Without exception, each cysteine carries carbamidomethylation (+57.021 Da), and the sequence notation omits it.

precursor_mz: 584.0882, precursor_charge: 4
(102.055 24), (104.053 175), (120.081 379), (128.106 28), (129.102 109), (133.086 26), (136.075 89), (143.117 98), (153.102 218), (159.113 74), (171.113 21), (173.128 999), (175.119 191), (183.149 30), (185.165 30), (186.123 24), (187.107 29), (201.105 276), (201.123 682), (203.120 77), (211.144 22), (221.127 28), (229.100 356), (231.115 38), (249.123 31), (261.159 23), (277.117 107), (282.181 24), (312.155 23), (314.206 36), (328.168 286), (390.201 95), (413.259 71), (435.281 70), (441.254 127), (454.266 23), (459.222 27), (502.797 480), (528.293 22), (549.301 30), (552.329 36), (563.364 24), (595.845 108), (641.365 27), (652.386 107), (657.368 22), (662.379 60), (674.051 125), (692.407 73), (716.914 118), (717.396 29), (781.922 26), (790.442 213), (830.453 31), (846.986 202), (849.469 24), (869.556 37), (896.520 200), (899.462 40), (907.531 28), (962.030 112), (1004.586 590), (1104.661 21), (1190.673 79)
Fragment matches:
102.06,Imm-E
104.05,Imm-M
120.08,Imm-F
159.11,internal SV-CO
173.13,a2
175.12,y1
183.15,internal IP-CO
187.11,internal SV
201.11,internal PM-CO
201.12,b2
203.12,internal MV-CO
211.14,internal IP
229.10,internal PM
231.12,internal MV
249.12,internal FE-CO
261.16,internal IF
277.12,internal FE
282.18,y4(2+)
314.21,b3
328.17,internal PMV
390.20,internal IFE
441.25,internal IPMV
454.27,y7(2+)
502.80,y8(2+)
552.33,y9(2+)
563.36,y4
595.85,y10(2+)
641.37,b6
652.39,y11(2+)
674.05,y17(3+)
692.41,y5
716.91,y12(2+)
781.92,y13-NH3(2+)
790.44,y13(2+)
846.99,y14(2+)
896.52,y15(2+)
907.53,y7
962.03,y16(2+)
1004.59,y8
1190.67,y10
Sequences that fit:
1) SIIPMVIFELSVPSKEIFKR, 0.99
PTMs: none; Chemical formula: C110H181N25O28S; Monoisotopic mass: 2332.3229 Da; Backbone bonds with an ion: 15 of 19; Precursor neutral mass: 2332.324 Da; Stretches of unproven order: S1-I2, S14-K15, I17-K19

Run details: The sample comes from Homo sapiens. The sample: material: ejaculated spermatozoa. For digestion, trypsin was used. The method of fragmentation was HCD.